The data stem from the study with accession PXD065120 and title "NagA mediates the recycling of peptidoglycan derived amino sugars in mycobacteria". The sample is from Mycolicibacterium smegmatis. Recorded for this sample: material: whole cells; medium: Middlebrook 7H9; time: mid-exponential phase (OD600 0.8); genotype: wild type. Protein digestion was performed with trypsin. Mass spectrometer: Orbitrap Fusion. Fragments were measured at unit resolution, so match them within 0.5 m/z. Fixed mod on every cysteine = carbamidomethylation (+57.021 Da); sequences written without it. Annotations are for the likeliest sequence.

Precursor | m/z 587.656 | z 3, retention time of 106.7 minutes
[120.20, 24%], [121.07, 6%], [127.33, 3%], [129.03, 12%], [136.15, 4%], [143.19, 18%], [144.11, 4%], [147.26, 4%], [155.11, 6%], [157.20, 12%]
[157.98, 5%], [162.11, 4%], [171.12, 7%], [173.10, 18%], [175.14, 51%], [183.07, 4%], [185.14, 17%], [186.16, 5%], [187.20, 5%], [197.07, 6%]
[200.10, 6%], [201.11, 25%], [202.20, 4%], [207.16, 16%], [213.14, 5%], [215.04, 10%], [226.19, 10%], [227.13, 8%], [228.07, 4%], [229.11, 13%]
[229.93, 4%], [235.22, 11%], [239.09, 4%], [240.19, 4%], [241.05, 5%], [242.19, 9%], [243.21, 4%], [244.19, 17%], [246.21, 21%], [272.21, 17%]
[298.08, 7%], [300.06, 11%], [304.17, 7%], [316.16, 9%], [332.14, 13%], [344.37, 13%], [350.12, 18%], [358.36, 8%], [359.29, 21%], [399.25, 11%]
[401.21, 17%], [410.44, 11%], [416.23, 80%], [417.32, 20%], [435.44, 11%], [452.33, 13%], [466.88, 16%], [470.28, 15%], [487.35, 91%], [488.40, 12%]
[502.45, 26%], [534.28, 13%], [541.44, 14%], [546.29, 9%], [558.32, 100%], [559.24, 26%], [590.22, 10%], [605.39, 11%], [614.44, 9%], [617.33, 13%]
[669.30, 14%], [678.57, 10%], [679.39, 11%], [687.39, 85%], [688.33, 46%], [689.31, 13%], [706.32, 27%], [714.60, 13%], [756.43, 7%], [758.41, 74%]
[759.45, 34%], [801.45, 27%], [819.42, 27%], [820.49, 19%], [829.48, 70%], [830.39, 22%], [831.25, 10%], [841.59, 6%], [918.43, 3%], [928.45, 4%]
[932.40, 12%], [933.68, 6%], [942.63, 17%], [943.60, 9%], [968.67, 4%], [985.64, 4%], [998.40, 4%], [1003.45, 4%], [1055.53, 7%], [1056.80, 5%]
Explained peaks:
175.14 → y1 +R
246.21 → y2 +A
359.29 → y3 +L
416.23 → y4 +G
487.35 → y5 +A
244.19 → y5^2
558.32 → y6 +A
687.39 → y7 +E
344.37 → y7^2
758.41 → y8 +A
829.48 → y9 +A
942.63 → y10 +L
1055.53 → y11 +L
614.44 → y13^2 +AT
350.12 → b3 +FSD
534.28 → b5 +LA
706.32 → b7 +AT
819.42 → b8 +L
466.88 → b9^2 +L
1003.45 → b10 +A
502.45 → b10^2
229.11 → y2-17
399.25 → y4-17
470.28 → y5-17
332.14 → b3-18
801.45 → b8-18
207.16 → a2
605.39 → b6 or y13-18^2
417.32 → y4 isotope
488.40 → y5 isotope
559.24 → y6 isotope
688.33 → y7 isotope
759.45 → y8 isotope
830.39 → y9 isotope
943.60 → y10 isotope
Rank 1: FSDLAATLLAAEAAGLAR
How sure: 0.99
Mods: none; Calculated mass: 1759.9468 Da; Matched intensity: 65%; Cleavages seen: 13 of 17